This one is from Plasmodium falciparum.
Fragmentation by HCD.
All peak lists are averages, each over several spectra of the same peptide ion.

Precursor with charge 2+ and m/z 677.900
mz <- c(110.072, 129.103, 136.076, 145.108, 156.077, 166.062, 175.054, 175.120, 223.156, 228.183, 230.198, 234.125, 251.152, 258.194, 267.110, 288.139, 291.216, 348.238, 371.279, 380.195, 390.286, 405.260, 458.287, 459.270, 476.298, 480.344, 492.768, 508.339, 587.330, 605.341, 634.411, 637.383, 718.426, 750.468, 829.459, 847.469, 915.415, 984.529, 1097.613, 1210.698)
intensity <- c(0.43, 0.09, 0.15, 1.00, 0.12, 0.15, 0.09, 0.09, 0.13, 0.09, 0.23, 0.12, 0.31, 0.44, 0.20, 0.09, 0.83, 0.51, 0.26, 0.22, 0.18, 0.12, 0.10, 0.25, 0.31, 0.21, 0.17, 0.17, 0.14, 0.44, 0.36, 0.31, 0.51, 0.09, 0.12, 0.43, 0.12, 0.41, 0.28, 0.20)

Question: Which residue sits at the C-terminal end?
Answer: K (lysine).

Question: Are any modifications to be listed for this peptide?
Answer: Yes, record an iTRAQ 4-plex tag on the N-terminus and an iTRAQ 4-plex tag on K9.

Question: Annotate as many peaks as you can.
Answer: 291.216 y1, 348.238 y2, 476.298 y3, 605.341 y4, 718.426 y5, 847.469 y6, 984.529 y7, 492.768 y7 2+, 1097.613 y8, 258.194 b1, 371.279 b2, 508.339 b3, 637.383 b4, 750.468 b5, 458.287 y3-H2O, 459.270 y3-NH3, 587.330 y4-H2O, 829.459 y6-H2O, 230.198 a1, 480.344 a3, 223.156 int LH-CO, 251.152 int LH, 267.110 int HE, 380.195 int LHE, 110.072 immonium H, 145.108 intact tag

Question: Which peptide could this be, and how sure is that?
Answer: (itraq4)-ILHEIEQGK(itraq4)
Probability: 99%

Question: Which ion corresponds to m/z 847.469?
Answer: Identity of m/z 847.469: y6 - the last 6 residues (EIEQGK), charge 1+.

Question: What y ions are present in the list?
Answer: y1, y2, y3, y4, y5, y6, y7 and y8.

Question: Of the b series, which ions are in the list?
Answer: b1, b2, b3, b4 and b5.